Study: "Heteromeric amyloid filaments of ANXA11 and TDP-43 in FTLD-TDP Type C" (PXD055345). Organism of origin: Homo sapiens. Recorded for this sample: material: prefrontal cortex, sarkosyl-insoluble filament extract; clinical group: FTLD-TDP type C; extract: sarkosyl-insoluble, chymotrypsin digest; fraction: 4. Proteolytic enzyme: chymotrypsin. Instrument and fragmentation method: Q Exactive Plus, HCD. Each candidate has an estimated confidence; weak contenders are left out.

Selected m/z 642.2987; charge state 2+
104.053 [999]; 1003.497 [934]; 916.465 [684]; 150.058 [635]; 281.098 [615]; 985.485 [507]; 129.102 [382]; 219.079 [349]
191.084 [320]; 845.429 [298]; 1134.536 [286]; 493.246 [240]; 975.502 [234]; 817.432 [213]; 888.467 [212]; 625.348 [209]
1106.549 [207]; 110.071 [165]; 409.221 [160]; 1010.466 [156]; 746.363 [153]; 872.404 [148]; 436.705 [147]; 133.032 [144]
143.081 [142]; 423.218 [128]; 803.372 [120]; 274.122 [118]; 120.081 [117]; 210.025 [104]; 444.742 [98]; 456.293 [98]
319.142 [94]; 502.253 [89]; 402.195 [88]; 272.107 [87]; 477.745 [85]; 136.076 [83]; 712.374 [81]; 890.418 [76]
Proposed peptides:
* IC[Carbamidomethyl]QRSTVASMM [0.99]
Calculated mass: 1282.5832 Da | Mass error: -0.3 ppm | Bonds covered: 6 of 10 | Peptide ends: one end was not made by the enzyme | Order taken from the database: I1-C2, Q3-T6
Assignments: y1+ at 150.06, y2+ at 281.10, y9+ at 1010.47, b2+ at 274.12, b6+ at 746.36, b7+ at 845.43, b7++ at 423.22, b8+ at 916.47, b9+ at 1003.50, b9++ at 502.25, b10+ at 1134.54, b9-H2O+ at 985.49, b9-H2O++ at 493.25, a7+ at 817.43, a8+ at 888.47, a9+ at 975.50, a10+ at 1106.55, int. SM-CO at 191.08, int. SM at 219.08, immonium M at 104.05